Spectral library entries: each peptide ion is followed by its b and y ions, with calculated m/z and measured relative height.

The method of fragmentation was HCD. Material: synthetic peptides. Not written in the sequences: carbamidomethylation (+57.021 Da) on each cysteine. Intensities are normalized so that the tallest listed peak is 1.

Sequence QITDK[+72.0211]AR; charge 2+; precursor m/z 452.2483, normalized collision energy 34
662.347=1.00 <y(5)+>
446.272=0.42 <y(3)+>
561.299=0.34 <y(4)+>
175.119=0.33 <y(1)+>
246.156=0.14 <y(2)+>
775.431=0.07 <y(6)+>
331.677=0.03 <y(5)++>
242.150=0.03 <b(2)+>
281.153=0.01 <y(4)++>
729.378=0.01 <b(6)+>

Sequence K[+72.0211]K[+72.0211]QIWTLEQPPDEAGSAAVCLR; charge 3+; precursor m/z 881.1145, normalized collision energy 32
929.509=1.00 <b(6)+>
642.382=0.94 <b(4)+>
401.239=0.93 <b(2)+>
175.119=0.90 <y(1)+>
529.298=0.83 <b(3)+>
828.461=0.71 <b(5)+>
465.258=0.37 <b(6)++>
201.123=0.29 <b(2)++>
1171.636=0.27 <b(8)+>
1042.593=0.26 <b(7)+>
1299.694=0.23 <b(9)+>
747.404=0.20 <b(11)++>
288.203=0.17 <y(2)+>
521.800=0.14 <b(7)++>
1057.023=0.09 <y(19)++>
904.467=0.08 <y(9)+>
586.322=0.07 <b(8)++>
414.734=0.07 <b(5)++>
698.877=0.06 <b(10)++>
1234.112=0.05 <b(21)++>
388.708=0.04 <y(7)++>
933.468=0.03 <b(15)++>
1000.481=0.03 <y(18)++>
1121.052=0.02 <y(20)++>
623.298=0.02 <y(12)++>

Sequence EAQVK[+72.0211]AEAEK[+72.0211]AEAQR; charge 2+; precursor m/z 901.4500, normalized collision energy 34
1174.570=1.00 <y(10)+>
1374.686=0.73 <y(11)+>
1103.533=0.48 <y(9)+>
974.490=0.46 <y(8)+>
329.146=0.40 <b(3)+>
175.119=0.23 <y(1)+>
774.410=0.20 <y(6)+>
1473.754=0.20 <y(12)+>
574.294=0.18 <y(5)+>
903.453=0.16 <y(7)+>
374.215=0.15 <y(3)+>
503.257=0.10 <y(4)+>
428.214=0.07 <b(4)+>

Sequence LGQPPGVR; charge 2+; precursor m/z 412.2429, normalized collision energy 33
525.314=1.00 <y(5)+>
428.262=0.39 <y(4)+>
710.394=0.20 <y(7)+>
263.161=0.17 <y(5)++>
171.113=0.11 <b(2)+>
175.119=0.09 <y(1)+>
214.634=0.08 <y(4)++>
299.171=0.06 <b(3)+>
331.209=0.05 <y(3)+>
653.373=0.03 <y(6)+>
274.187=0.01 <y(2)+>

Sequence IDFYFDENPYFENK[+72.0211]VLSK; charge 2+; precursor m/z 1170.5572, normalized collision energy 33
1296.683=1.00 <y(10)+>
376.187=0.68 <b(3)+>
229.118=0.62 <b(2)+>
347.229=0.47 <y(3)+>
234.145=0.36 <y(2)+>
889.499=0.33 <y(7)+>
1036.567=0.24 <y(8)+>
760.456=0.22 <y(6)+>
1410.726=0.21 <y(11)+>
646.413=0.18 <y(5)+>
1654.796=0.16 <y(13)+>
147.113=0.16 <y(1)+>
446.297=0.15 <y(4)+>
539.250=0.14 <b(4)+>
1539.769=0.12 <y(12)+>
1801.864=0.08 <y(14)+>
686.318=0.07 <b(5)+>
1199.631=0.07 <y(9)+>

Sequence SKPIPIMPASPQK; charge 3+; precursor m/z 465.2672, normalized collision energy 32
627.346=1.00 <y(6)+>
636.408=0.41 <b(6)+>
314.177=0.40 <y(6)++>
147.113=0.30 <y(1)+>
372.224=0.26 <y(3)+>
426.271=0.24 <b(4)+>
459.256=0.17 <y(4)+>
216.134=0.17 <b(2)+>
262.166=0.16 <b(5)++>
530.293=0.15 <y(5)+>
523.324=0.12 <b(5)+>
767.448=0.10 <b(7)+>
758.387=0.07 <y(7)+>
275.171=0.04 <y(2)+>
313.187=0.03 <b(3)+>
213.639=0.01 <b(4)++>
379.697=0.01 <y(7)++>
484.765=0.01 <y(9)++>
624.344=0.01 <b(12)++>
138.089=0.01 <y(2)++>

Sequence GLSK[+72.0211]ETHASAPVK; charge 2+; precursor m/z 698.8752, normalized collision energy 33
343.234=1.00 <y(3)+>
613.822=0.98 <y(11)++>
939.489=0.80 <y(9)+>
810.447=0.76 <y(8)+>
1054.516=0.74 <b(10)+>
147.113=0.74 <y(1)+>
1226.638=0.47 <y(11)+>
572.340=0.47 <y(6)+>
709.399=0.46 <y(7)+>
171.113=0.40 <b(2)+>
501.303=0.32 <y(5)+>
414.271=0.31 <y(4)+>
570.306=0.29 <y(10)++>
896.447=0.29 <b(8)+>
983.479=0.27 <b(9)+>
1139.605=0.25 <y(10)+>
1250.638=0.24 <b(12)+>
825.410=0.22 <b(7)+>
246.181=0.14 <y(2)+>
258.145=0.13 <b(3)+>
670.364=0.12 <y(12)++>
587.304=0.07 <b(5)+>
1151.569=0.05 <b(11)+>
688.351=0.05 <b(6)+>
576.288=0.04 <b(11)++>
527.762=0.04 <b(10)++>
458.261=0.04 <b(4)+>
355.203=0.03 <y(7)++>
413.209=0.02 <b(7)++>

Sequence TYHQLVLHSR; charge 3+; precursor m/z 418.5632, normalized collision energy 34
175.119=1.00 <y(1)+>
262.151=0.04 <y(2)+>
399.210=0.04 <y(3)+>
512.294=0.03 <y(4)+>
265.118=0.03 <b(2)+>
724.446=0.02 <y(6)+>
852.505=0.01 <y(7)+>
611.362=0.01 <y(5)+>
530.236=0.01 <b(4)+>
200.109=0.01 <y(3)++>
402.177=0.01 <b(3)+>

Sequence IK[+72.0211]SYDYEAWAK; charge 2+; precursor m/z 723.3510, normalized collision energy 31
1132.495=1.00 <y(9)+>
314.207=0.40 <b(2)+>
147.113=0.33 <y(1)+>
404.229=0.27 <y(3)+>
218.150=0.26 <y(2)+>
1045.463=0.26 <y(8)+>
475.266=0.20 <y(4)+>
767.372=0.17 <y(6)+>
401.239=0.14 <b(3)+>
882.399=0.14 <y(7)+>
666.809=0.12 <y(10)++>
1332.611=0.11 <y(10)+>
604.309=0.09 <y(5)+>
564.303=0.04 <b(4)+>
486.221=0.02 <b(7)++>
340.169=0.02 <b(5)++>

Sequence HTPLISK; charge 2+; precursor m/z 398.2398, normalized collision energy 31
239.114=1.00 <b(2)+>
147.113=0.61 <y(1)+>
234.145=0.53 <y(2)+>
557.366=0.24 <y(5)+>
449.251=0.16 <b(4)+>
347.229=0.14 <y(3)+>
658.413=0.05 <y(6)+>
649.367=0.04 <b(6)+>
562.335=0.04 <b(5)+>
325.187=0.03 <b(6)++>
460.313=0.02 <y(4)+>
329.710=0.01 <y(6)++>

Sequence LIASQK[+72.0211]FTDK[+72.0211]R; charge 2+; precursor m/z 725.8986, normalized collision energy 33
1224.622=1.00 <y(9)+>
375.235=0.70 <y(2)+>
738.378=0.67 <y(5)+>
1153.585=0.59 <y(8)+>
227.175=0.54 <b(2)+>
938.494=0.53 <y(6)+>
591.310=0.33 <y(4)+>
175.119=0.23 <y(1)+>
1066.553=0.22 <y(7)+>
298.213=0.13 <b(3)+>
490.262=0.11 <y(3)+>
577.296=0.04 <y(8)++>
469.751=0.03 <y(6)++>
385.245=0.03 <b(4)+>
1337.706=0.03 <y(10)+>
713.419=0.02 <b(6)+>
513.303=0.02 <b(5)+>
612.815=0.02 <y(9)++>
669.357=0.02 <y(10)++>

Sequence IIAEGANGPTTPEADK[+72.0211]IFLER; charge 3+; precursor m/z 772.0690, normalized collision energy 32
1289.674=1.00 <y(10)+>
645.340=0.86 <y(10)++>
175.119=0.75 <y(1)+>
227.175=0.71 <b(2)+>
564.314=0.58 <y(4)+>
1063.578=0.44 <y(8)+>
992.541=0.42 <y(7)+>
677.398=0.42 <y(5)+>
417.246=0.35 <y(3)+>
304.162=0.31 <y(2)+>
877.514=0.25 <y(6)+>
1192.621=0.25 <y(9)+>
726.378=0.24 <b(8)+>
298.213=0.22 <b(3)+>
439.261=0.21 <y(6)++>
555.314=0.18 <b(6)+>
823.425=0.17 <y(14)++>
823.431=0.17 <b(9)+>
1025.526=0.14 <b(11)+>
669.357=0.09 <b(7)+>
532.293=0.07 <y(8)++>
1390.721=0.07 <y(11)+>
1437.686=0.03 <b(15)+>
794.914=0.03 <y(13)++>
695.864=0.03 <y(11)++>
339.203=0.03 <y(5)++>
1759.886=0.02 <y(15)+>
1070.544=0.02 <b(20)++>
1588.822=0.01 <y(13)+>
1637.802=0.01 <b(16)+>
924.479=0.01 <b(10)+>
819.404=0.01 <b(16)++>

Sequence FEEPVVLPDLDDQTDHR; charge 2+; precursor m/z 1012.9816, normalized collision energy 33
312.178=1.00 <y(2)+>
1211.529=0.76 <y(10)+>
175.119=0.39 <y(1)+>
277.118=0.35 <b(2)+>
1324.613=0.22 <y(11)+>
406.161=0.20 <b(3)+>
656.311=0.19 <y(5)+>
771.338=0.17 <y(6)+>
999.449=0.17 <y(8)+>
602.282=0.12 <b(5)+>
1423.681=0.12 <y(12)+>
606.268=0.07 <y(10)++>
528.253=0.06 <y(4)+>
503.214=0.05 <b(4)+>
701.350=0.05 <b(6)+>
814.435=0.05 <b(7)+>